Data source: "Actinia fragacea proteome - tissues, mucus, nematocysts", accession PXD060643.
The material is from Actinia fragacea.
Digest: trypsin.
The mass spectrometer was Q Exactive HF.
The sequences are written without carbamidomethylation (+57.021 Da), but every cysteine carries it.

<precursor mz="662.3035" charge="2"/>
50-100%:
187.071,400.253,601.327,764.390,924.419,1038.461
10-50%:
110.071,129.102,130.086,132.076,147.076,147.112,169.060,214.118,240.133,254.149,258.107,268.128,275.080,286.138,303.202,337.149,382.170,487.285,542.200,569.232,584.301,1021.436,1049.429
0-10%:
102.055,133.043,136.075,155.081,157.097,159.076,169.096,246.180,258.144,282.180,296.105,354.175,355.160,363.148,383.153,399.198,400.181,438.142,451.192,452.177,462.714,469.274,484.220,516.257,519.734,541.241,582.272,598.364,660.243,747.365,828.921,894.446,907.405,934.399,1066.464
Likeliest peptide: EGVNCYNSPGVK - 99%
Mods: only the fixed ones | Molecular formula: C55H86N16O20S | Precursor error: -0.0 ppm | Matched intensity: 76% | Cleavages seen: 10 of 11 | Source protein: Large ribosomal subunit protein uL6 (LOC116300284, A0A6P8IC26) | Protein positions: 128-139 | Order not shown by the fragments: E1-G2
Annotated peaks: 147.112 y1 +K, 246.180 y2 +V, 303.202 y3 +G, 400.253 y4 +P, 487.285 y5 +S, 601.327 y6 +N, 764.390 y7 +Y, 924.419 y8 +C, 462.714 y8^2, 1038.461 y9 +N, 519.734 y9^2, 187.071 b2 +EG, 286.138 b3 +V, 400.181 b4 +N, 129.102 y1-H2O, 130.086 y1-NH3, 469.274 y5-H2O, 584.301 y6-NH3, 747.365 y7-NH3, 1021.436 y9-NH3, 169.060 b2-H2O, 268.128 b3-H2O, 382.170 b4-H2O, 383.153 b4-NH3, 542.200 b5-H2O, 102.055 a1, 159.076 a2, 258.144 a3, 155.081 PG internal, 157.097 GV internal, 214.118 VN internal, 254.149 PGV internal, 275.080 NC internal, 438.142 NCY internal, 133.043 imm C(cam), 136.075 imm Y